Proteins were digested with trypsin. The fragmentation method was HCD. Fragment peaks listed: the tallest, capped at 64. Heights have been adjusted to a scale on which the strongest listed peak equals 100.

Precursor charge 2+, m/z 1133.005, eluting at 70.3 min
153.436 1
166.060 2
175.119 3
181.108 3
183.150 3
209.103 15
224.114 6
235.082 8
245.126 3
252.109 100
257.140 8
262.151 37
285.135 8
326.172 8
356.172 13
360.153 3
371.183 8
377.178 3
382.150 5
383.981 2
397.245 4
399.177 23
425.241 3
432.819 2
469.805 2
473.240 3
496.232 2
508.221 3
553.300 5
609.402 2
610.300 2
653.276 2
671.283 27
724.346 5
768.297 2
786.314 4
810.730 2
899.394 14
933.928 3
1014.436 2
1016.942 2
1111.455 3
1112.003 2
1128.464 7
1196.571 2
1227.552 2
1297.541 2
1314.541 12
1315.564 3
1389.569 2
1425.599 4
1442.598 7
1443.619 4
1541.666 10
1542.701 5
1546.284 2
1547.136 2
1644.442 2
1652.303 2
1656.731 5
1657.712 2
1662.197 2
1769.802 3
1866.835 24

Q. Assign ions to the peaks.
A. 175.119 -> y1 +R, 262.151 -> y2 +S, 377.178 -> y3 +D, 508.221 -> y4 +M, 671.283 -> y5 +Y, 786.314 -> y6 +D, 899.394 -> y7 +L, 1014.436 -> y8 +D, 1128.464 -> y9 +N, 1314.541 -> y10 +W, 1442.598 -> y11 +Q, 1541.666 -> y12 +V, 1769.802 -> y14 +LD, 1866.835 -> y15 +P, 933.928 -> y15 2+, 252.109 -> b2 +[Carbamyl]-AH, 399.177 -> b3 +F, 496.232 -> b4 +P, 724.346 -> b6 +LD, 245.126 -> y2-NH3, 360.153 -> y3-NH3, 653.276 -> y5-H2O, 768.297 -> y6-H2O, 224.114 -> a2, 371.183 -> a3, 257.140 -> HF-CO internal, 285.135 -> HF internal, 326.172 -> PLD internal, 425.241 -> PLDV internal, 473.240 -> FPLD internal, 553.300 -> PLDVQ internal

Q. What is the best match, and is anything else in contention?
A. [Carbamyl]-AHFPLDVQWNDLDYMDSR 0.99

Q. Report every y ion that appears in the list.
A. y1, y2, y3, y4, y5, y6, y7, y8, y9, y10, y11, y12, y14 and y15.

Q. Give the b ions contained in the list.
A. b2, b3, b4 and b6.